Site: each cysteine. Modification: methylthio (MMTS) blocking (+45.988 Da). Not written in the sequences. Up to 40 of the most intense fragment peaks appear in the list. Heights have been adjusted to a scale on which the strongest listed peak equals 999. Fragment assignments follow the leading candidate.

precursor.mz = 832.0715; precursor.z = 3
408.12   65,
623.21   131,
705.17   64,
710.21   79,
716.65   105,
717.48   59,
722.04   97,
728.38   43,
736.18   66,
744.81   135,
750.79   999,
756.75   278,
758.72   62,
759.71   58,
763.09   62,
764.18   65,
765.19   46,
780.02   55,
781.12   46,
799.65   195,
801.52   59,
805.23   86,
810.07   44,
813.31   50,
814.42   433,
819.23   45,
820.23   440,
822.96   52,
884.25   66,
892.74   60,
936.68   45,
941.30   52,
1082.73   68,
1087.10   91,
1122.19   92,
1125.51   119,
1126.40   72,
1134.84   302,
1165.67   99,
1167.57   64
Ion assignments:
y3+: 408.12
y6+: 623.21
y7+: 710.21
y8-NH3+: 764.18
y23-H2O++: 1125.51
y23++: 1134.84
b24-H2O++: 1165.67
b11+: 1167.57
Call: IIPASDLSEQISTAGTEASGTGNM[Oxidation]K [60%]
Neutral mass: 2493.193 Da

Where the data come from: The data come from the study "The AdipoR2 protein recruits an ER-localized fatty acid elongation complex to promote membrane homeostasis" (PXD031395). Species in the dataset: Caenorhabditis elegans and Homo sapiens. Proteolysis: trypsin. The fragmentation method was CID. Low-resolution MS/MS; allow 0.5 m/z on fragment masses.